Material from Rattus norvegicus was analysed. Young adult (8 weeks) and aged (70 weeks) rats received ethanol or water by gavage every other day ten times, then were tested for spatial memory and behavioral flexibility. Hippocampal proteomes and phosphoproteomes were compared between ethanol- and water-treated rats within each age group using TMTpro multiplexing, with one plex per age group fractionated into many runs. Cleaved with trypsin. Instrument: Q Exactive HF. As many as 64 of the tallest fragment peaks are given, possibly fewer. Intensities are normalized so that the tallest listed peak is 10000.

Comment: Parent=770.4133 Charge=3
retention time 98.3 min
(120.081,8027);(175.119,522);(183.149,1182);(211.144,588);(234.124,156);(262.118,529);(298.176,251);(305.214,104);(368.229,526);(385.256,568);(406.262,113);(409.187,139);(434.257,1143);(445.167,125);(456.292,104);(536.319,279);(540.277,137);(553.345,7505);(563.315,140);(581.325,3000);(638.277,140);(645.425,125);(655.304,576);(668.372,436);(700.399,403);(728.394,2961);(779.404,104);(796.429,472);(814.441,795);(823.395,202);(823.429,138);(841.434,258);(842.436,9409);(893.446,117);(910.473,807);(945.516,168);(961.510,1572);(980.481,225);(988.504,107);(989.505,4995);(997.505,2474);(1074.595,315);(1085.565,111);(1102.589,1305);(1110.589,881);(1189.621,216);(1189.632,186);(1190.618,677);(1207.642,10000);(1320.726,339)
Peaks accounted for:
m/z 175.119: y1+ +R
m/z 385.256: y3+ +PI
m/z 456.292: y4+ +A
m/z 553.345: y5+ +P
m/z 668.372: y6+ +D
m/z 796.429: y7+ +Q
m/z 910.473: y8+ +N
m/z 997.505: y9+ +S
m/z 1110.589: y10+ +L
m/z 1207.642: y11+ +P
m/z 1320.726: y12+ +L
m/z 434.257: b1+ +[+304.2071]-E
m/z 581.325: b2+ +F
m/z 728.394: b3+ +F
m/z 842.436: b4+ +N
m/z 989.505: b5+ +F
m/z 1102.589: b6+ +L
m/z 368.229: y3-NH3+
m/z 536.319: y5-NH3+
m/z 779.404: y7-NH3+
m/z 893.446: y8-NH3+
m/z 980.481: y9-NH3+
m/z 1189.632: y11-H2O+
m/z 1190.618: y11-NH3+
m/z 563.315: b2-H2O+
m/z 1085.565: b6-NH3+
m/z 406.262: a1+
m/z 700.399: a3+
m/z 814.441: a4+
m/z 961.510: a5+
m/z 1074.595: a6+
m/z 183.149: internal LP-CO
m/z 211.144: internal LP
m/z 234.124: internal FN-CO
m/z 262.118: internal FN
m/z 298.176: internal PLS
m/z 409.187: internal FFN
m/z 445.167: internal SNQD
m/z 540.277: internal PLSNQ
m/z 655.304: internal PLSNQD
m/z 120.081: imm(F)
m/z 305.214: cleaved tag
Likeliest peptide: [+304.2071]-EFFNFLPLSNQDPAPIR
Probability: 0.99
Theoretical neutral mass: 2308.2177 Da; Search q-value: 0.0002; Organism: Rattus norvegicus; Observed mass: 2308.218 Da; Order not shown by the fragments: P15-I16